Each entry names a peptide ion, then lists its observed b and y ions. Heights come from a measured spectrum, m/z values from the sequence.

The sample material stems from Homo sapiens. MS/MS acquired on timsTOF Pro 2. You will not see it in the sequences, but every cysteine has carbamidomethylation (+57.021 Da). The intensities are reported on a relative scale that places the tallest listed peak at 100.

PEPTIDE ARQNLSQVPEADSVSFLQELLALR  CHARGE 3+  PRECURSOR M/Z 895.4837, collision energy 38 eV
[288.2030,34] y2
[359.2401,74] y3
[399.7145,29] b7^2+
[449.2487,58] b8^2+
[472.3242,27] y4
[478.3004,96] y8^2+
[551.8346,36] y9^2+
[583.3311,49] b5
[585.4083,66] y5
[597.8149,66] b11^2+
[670.3631,81] b6
[698.8444,29] b13^2+
[714.4509,40] y6
[791.8947,51] b15^2+
[798.4217,100] b7
[842.5094,71] y7
[894.4805,53] y16^2+
[897.4901,53] b8
[944.0148,49] y17^2+
[955.5935,31] y8
[1050.5215,29] b19^2+
[1102.6619,62] y9
[1107.0635,35] b20^2+
[1163.6055,29] b21^2+
[1189.6940,56] y10
[1194.6226,27] b11
[1199.1240,31] b22^2+
[1288.7623,30] y11
[1309.6495,35] b12
[1396.6815,14] b13
[1495.7500,14] b14

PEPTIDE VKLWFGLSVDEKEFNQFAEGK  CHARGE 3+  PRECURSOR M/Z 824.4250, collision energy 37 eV
[333.1768,21] y3
[341.2547,100] b3
[404.2140,19] y4
[527.3340,10] b4
[551.2824,49] y5
[599.2986,20] y10^2+
[663.8199,9] y11^2+
[674.4025,10] b5
[679.3409,37] y6
[731.4239,37] b6
[766.4114,45] b13^2+
[770.8676,30] y13^2+
[793.3839,10] y7
[814.3835,44] y14^2+
[839.9456,9] b14^2+
[870.9256,9] y15^2+
[896.9670,9] b15^2+
[899.4363,56] y16^2+
[940.4523,18] y8
[972.9705,62] y17^2+
[1066.0101,49] y18^2+
[1122.5522,82] y19^2+
[1134.5704,10] b19^2+
[1145.6354,9] b10
[1197.5898,9] y10
[1402.7729,10] b12
[1540.7278,20] y13
[1627.7599,10] y14

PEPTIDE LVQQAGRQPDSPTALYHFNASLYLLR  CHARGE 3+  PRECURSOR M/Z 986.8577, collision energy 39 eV
[401.2871,20] y3
[540.3140,31] b5
[617.3406,97] y10^2+
[698.8723,100] y11^2+
[753.4366,37] b7
[764.4665,54] y6
[881.4952,15] b8
[931.9790,17] b17^2+
[933.4991,77] y16^2+
[949.5466,45] y8
[1093.5748,37] b10
[1096.6150,15] y9
[1180.6069,23] b11
[1181.6188,72] y20^2+
[1198.1113,34] b22^2+
[1279.6429,15] b23^2+
[1396.7372,17] y11

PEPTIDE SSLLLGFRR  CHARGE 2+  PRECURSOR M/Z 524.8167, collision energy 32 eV
[288.1554,53] b3
[331.2201,26] y2
[401.2395,31] b4
[478.2885,59] y3
[535.3099,100] y4
[648.3940,37] y5
[761.4781,21] y6
[874.5145,24] b8
[874.5621,9] y7

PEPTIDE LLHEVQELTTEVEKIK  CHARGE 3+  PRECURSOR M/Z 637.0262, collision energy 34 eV
[260.1969,58] y2
[360.7056,70] b6^2+
[364.2343,38] b3
[388.2918,61] y3
[423.7502,64] y7^2+
[474.2740,58] y8^2+
[481.7689,65] b8^2+
[493.2769,15] b4
[517.3344,15] y4
[532.2928,21] b9^2+
[592.3453,23] b5
[616.4028,42] y5
[647.3379,95] b11^2+
[659.3666,17] y11^2+
[720.4039,33] b6
[745.4454,52] y6
[841.9516,100] y14^2+
[846.4931,21] y7
[849.4465,71] b7
[947.5408,86] y8
[962.5306,32] b8
[1060.6249,15] y9
[1189.6675,35] y10
[1317.7261,20] y11

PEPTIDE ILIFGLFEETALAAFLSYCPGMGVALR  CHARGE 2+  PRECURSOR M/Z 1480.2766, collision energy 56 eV
[288.2030,100] y2
[515.3300,52] y5
[800.4447,83] y8
[960.4753,50] y9
[1234.6718,87] b11
[1323.6548,96] y12
[1347.7559,50] b12
[1418.7930,22] b13
[1541.7604,26] y14
[1612.7975,24] y15

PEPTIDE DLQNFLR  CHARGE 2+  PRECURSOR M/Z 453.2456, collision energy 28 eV
[229.1183,24] b2
[288.2030,13] y2
[435.2714,68] y3
[549.3143,68] y4
[618.2882,19] b5
[677.3729,100] y5

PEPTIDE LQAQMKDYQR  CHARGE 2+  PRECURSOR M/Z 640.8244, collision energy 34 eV
[466.2408,27] y3
[581.2678,21] y4
[709.3628,51] y5
[840.4033,100] y6
[968.4619,9] y7
[1039.4989,22] y8
[1167.5575,25] y9

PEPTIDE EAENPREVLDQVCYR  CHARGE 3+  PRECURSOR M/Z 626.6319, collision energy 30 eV
[175.1190,29] y1
[330.1296,30] b3
[338.1823,13] y2
[477.2291,18] y7^2+
[498.2129,100] y3
[597.2814,64] y4
[697.3264,6] b6
[717.8616,57] y11^2+
[725.3399,37] y5
[774.8830,60] y12^2+
[839.4043,34] y13^2+
[840.3669,49] y6
[874.9229,23] y14^2+
[925.4374,6] b8
[953.4509,12] y7
[1038.5215,22] b9
[1052.5193,6] y8
[1153.5483,7] b10
[1181.5619,11] y9

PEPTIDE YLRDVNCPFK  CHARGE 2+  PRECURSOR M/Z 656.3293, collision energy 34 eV
[391.2340,36] y3
[548.2827,87] b4
[647.3511,20] b5
[665.3076,34] y5
[761.3940,33] b6
[921.4247,100] b7
[1018.4775,74] b8
[1165.5459,67] b9

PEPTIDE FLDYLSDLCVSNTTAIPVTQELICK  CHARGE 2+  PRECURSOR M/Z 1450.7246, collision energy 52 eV
[307.1435,100] y2
[1087.5817,75] y9
[1200.6656,64] y10
[1226.5762,33] b10
[1674.8730,28] y15

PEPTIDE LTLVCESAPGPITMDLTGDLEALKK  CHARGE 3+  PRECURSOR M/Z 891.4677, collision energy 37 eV
[215.1390,32] b2
[328.2231,85] b3
[427.2915,33] b4
[459.3289,19] y4
[587.3221,91] b5
[701.4556,57] y6
[716.3647,58] b6
[874.4339,16] b8
[899.9846,35] y17^2+
[935.5032,14] y18^2+
[979.0192,100] y19^2+
[1043.5404,14] y20^2+
[1087.6357,36] y10
[1123.5558,80] y21^2+
[1125.5609,35] b11
[1173.0900,20] y22^2+

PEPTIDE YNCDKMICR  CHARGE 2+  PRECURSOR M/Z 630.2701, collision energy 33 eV
[278.1135,38] b2
[335.1496,43] y2
[438.1442,58] b3
[448.2337,28] y3
[553.1711,12] b4
[579.2742,35] y4
[681.2661,37] b5
[707.3691,13] y5
[822.3961,100] y6
[982.4267,44] y7
[1085.4213,55] b8